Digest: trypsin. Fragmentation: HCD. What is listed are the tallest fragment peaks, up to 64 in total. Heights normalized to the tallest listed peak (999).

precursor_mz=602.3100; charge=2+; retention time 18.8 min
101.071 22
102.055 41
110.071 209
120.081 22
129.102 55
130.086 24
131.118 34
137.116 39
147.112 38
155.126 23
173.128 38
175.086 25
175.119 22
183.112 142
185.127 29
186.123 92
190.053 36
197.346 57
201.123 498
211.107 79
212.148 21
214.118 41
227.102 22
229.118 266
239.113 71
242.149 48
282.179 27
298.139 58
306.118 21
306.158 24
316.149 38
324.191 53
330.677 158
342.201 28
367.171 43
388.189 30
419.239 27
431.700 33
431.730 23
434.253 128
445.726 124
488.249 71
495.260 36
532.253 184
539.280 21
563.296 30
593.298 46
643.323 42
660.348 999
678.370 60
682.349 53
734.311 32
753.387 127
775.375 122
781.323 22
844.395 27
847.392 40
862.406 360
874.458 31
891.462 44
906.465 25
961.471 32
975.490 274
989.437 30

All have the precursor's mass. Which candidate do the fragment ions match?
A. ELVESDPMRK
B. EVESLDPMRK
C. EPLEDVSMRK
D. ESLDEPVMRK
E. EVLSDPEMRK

E
Ion matches (b and y): 6 for A, 5 for B, 3 for C, 3 for D and 12 for E.

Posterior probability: 90%
Annotation: 102.055 a(1), 129.102 y(1)-18, 130.086 y(1)-17, 147.112 y(1), 201.123 a(2), 211.107 b(2)-18, 227.102 internal PE, 229.118 b(2), 298.139 internal LSD-18, 316.149 internal LSD, 324.191 b(3)-18, 330.677 y(5)^2, 342.201 b(3), 388.189 y(6)^2, 434.253 y(3), 488.249 y(8)^2, 563.296 y(4), 593.298 precursor-18^2, 643.323 y(5)-17, 660.348 y(5), 775.375 y(6), 844.395 y(7)-18, 862.406 y(7), 975.490 y(8)